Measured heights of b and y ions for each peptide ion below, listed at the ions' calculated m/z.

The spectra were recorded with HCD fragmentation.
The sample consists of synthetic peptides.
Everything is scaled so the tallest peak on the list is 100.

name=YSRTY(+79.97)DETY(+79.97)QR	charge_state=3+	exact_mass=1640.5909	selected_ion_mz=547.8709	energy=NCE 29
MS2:
(995.35, 38) (b_7)
(891.32, 30) (y_6)
(866.31, 54) (b_6)
(751.28, 14) (b_5)
(739.77, 99) (y_10^2)
(696.26, 26) (y_9^2)
(647.25, 91) (y_4)
(546.21, 100) (y_3)
(498.18, 27) (b_7^2)
(433.66, 46) (b_6^2)
(376.14, 23) (b_5^2)
(324.13, 34) (y_4^2)
(303.18, 54) (y_2)
(175.12, 37) (y_1)

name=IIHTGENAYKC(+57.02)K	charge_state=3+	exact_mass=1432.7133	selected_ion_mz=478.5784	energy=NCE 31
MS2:
(1070.49, 18) (y_9)
(969.45, 18) (y_8)
(836.43, 7) (b_8)
(783.38, 8) (y_6)
(765.39, 7) (b_7)
(669.34, 17) (y_5)
(660.82, 11) (y_11^2)
(651.35, 11) (b_6)
(604.28, 100) (y_10^2)
(598.30, 37) (y_4)
(535.75, 55) (y_9^2)
(485.23, 15) (y_8^2)
(456.72, 6) (y_7^2)
(435.24, 28) (y_3)
(392.19, 17) (y_6^2)
(364.23, 18) (b_3)
(335.17, 10) (y_5^2)
(307.14, 49) (y_2)
(299.65, 13) (y_4^2)
(227.18, 11) (b_2)
(147.11, 24) (y_1)

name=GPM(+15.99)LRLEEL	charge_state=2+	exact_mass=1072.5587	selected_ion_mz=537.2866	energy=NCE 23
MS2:
(942.47, 37) (b_8)
(919.49, 22) (y_7)
(813.43, 53) (b_7)
(772.46, 25) (y_6)
(684.39, 14) (b_6)
(659.37, 18) (y_5)
(571.30, 13) (b_5)
(508.78, 20) (y_8^2)
(503.27, 6) (y_4)
(471.74, 100) (b_8^2)
(460.25, 3) (y_7^2)
(415.20, 7) (b_4)
(407.22, 17) (b_7^2)
(390.19, 3) (y_3)
(342.70, 1) (b_6^2)
(302.12, 10) (b_3)
(261.14, 20) (y_2)
(155.08, 6) (b_2)
(132.10, 21) (y_1)

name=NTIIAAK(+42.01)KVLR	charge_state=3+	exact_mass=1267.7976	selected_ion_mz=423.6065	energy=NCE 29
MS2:
(940.63, 10) (y_8)
(827.55, 54) (y_7)
(756.51, 31) (y_6)
(685.47, 12) (y_5)
(577.88, 4) (y_10^2)
(527.36, 28) (y_9^2)
(515.37, 30) (y_4)
(470.82, 100) (y_8^2)
(414.28, 97) (y_7^2)
(387.27, 19) (y_3)
(378.76, 30) (y_6^2)
(343.24, 14) (y_5^2)
(329.18, 3) (b_3)
(288.20, 8) (y_2)
(258.19, 1) (y_4^2)
(216.10, 15) (b_2)
(175.12, 10) (y_1)

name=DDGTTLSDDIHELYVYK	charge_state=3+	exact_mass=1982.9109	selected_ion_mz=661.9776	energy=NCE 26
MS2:
(1381.66, 12) (y_11)
(1294.63, 5) (y_10)
(1179.60, 4) (y_9)
(1064.58, 6) (y_8)
(951.49, 20) (y_7)
(877.44, 46) (y_15^2)
(848.93, 17) (y_14^2)
(814.43, 15) (y_6)
(798.40, 100) (y_13^2)
(747.88, 69) (y_12^2)
(691.34, 86) (y_11^2)
(690.29, 1) (b_7)
(685.39, 9) (y_5)
(647.82, 15) (y_10^2)
(603.26, 2) (b_6)
(590.31, 7) (y_9^2)
(572.31, 9) (y_4)
(532.79, 23) (y_8^2)
(490.18, 2) (b_5)
(476.25, 13) (y_7^2)
(409.24, 8) (y_3)
(389.13, 15) (b_4)
(310.18, 26) (y_2)
(288.08, 22) (b_3)
(231.06, 50) (b_2)
(147.11, 13) (y_1)

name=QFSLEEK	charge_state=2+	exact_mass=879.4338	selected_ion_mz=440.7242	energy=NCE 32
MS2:
(752.38, 15) (y_6)
(734.34, 5) (b_6)
(605.31, 100) (y_5)
(518.28, 36) (y_4)
(405.20, 43) (y_3)
(303.16, 4) (y_5^2)
(276.16, 64) (y_2)
(147.11, 52) (y_1)